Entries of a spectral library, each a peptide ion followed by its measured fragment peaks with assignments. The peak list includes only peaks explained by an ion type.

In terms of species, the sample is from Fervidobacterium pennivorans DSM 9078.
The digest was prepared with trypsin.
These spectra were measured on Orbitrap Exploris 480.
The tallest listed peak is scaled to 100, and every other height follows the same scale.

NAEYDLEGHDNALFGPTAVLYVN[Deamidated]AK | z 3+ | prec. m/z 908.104
120.081 95 immonium F
127.087 15 internal GP-28
129.102 42 y_1-18
130.086 16 y_1-17
136.076 75 immonium Y
147.113 32 y_1
155.082 20 internal GP
158.092 44 a_2
185.165 84 internal VL-28
186.087 62 b_2
199.108 15 internal PT
213.160 100 internal VL
218.150 30 y_2
284.197 43 internal AVL
315.130 36 b_3
333.175 16 y_3
432.242 12 y_4
538.802 21 y_10(2+)
595.309 28 y_5
665.262 18 b_12(2+)
708.401 32 y_6
807.464 26 y_7
878.507 28 y_8
979.547 17 y_9
1133.619 47 y_11
1144.446 16 b_10
1280.689 31 y_12
1329.530 36 b_12
1442.620 26 b_13
Match probability: 99%

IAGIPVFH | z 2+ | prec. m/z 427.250
120.081 34 immonium F
143.118 33 internal GI-28
156.077 98 y_1
157.133 74 a_2
169.133 23 internal PV-28
171.113 5 internal GI
183.149 6 internal IP-28
185.128 60 b_2
197.128 45 internal PV
211.144 4 internal IP
214.155 10 a_3
242.150 68 b_3
250.137 5 y_4(2+)
268.166 5 internal GIP
285.134 19 y_2-18
303.145 91 y_2
344.196 22 internal PVF
402.215 6 y_3
481.256 5 y_4-18
499.266 100 y_4
669.371 15 y_6
740.406 20 y_7
Match probability: 99%

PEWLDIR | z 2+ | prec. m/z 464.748
158.092 4 y_1-17
159.092 13 immonium W
175.119 20 y_1
199.108 52 a_2
201.124 2 internal LD-28
227.102 35 b_2
229.118 2 internal LD
271.176 5 y_2-17
288.203 100 y_2
298.118 2 internal EW-18
300.171 1 internal WL
316.129 2 internal EW
343.186 1 y_5-17(2+)
386.203 3 y_3-17
403.230 8 y_3
413.181 6 b_3
415.197 4 internal WLD
499.289 1 y_4-17
516.314 11 y_4
641.290 3 b_5
685.368 3 y_5-17
702.392 53 y_5
813.424 6 y_6-18
831.435 43 y_6
Match probability: 99%

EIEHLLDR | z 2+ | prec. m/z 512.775
158.093 4 y_1-17
175.119 65 y_1
199.180 16 internal LL-28
215.139 100 a_2
223.155 14 internal HL-28
225.123 9 b_2-18
227.175 6 internal LL
239.114 3 internal EH-28
243.134 17 b_2
249.098 16 internal EH-18
251.150 19 internal HL
267.109 15 internal EH
273.119 7 y_2-17
290.146 17 y_2
327.190 66 y_5(2+)
362.181 5 internal IEH-18
380.194 9 internal IEH
382.706 26 y_6-18(2+)
391.711 15 y_6(2+)
403.230 51 y_3
448.253 10 y_7(2+)
479.260 4 internal HLLD
491.225 23 b_4-18
499.289 3 y_4-17
503.769 58 p-18(2+)
509.231 7 b_4
516.314 80 y_4
604.311 7 b_5-18
622.313 4 b_5
636.350 3 y_5-17
653.372 66 y_5
764.406 14 y_6-18
782.415 74 y_6
832.419 5 b_7-18
850.434 3 b_7
895.496 4 y_7
Match probability: 99%

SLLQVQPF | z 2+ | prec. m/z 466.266
120.081 28 immonium F
166.086 12 y_1
173.128 48 a_2
183.114 5 b_2-18
201.123 30 b_2
263.139 100 y_2
296.195 5 b_3-18
314.207 15 b_3
341.216 6 internal LQV
356.192 4 internal QVQ
373.186 6 y_3-18
442.265 16 b_4
541.334 8 b_5
Match probability: 98%

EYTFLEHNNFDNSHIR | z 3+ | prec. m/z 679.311
120.081 100 immonium F
136.075 71 immonium Y
175.119 36 y_1
221.128 29 internal TF-28
249.123 17 internal TF
252.109 9 internal HN
265.118 96 a_2
267.108 13 internal EH
275.102 15 b_2-18
288.203 13 y_2
293.113 14 b_2
376.150 25 b_3-18
425.261 13 y_3
512.295 13 y_4
618.778 14 y_10-17(2+)
626.337 38 y_5
627.290 39 y_10(2+)
683.302 13 y_11-17(2+)
691.810 11 y_11(2+)
739.843 14 y_12-17(2+)
741.363 37 y_6
748.355 17 y_12(2+)
748.854 17 y_12(2+) isotope
813.377 10 y_13-17(2+)
821.890 18 y_13(2+)
822.392 20 y_13(2+) isotope
863.906 10 y_14-17(2+)
872.415 27 y_14(2+)
888.432 21 y_7
1002.472 22 y_8
1099.489 11 y_9-17
1116.516 47 y_9
1253.581 15 y_10
Match probability: 99%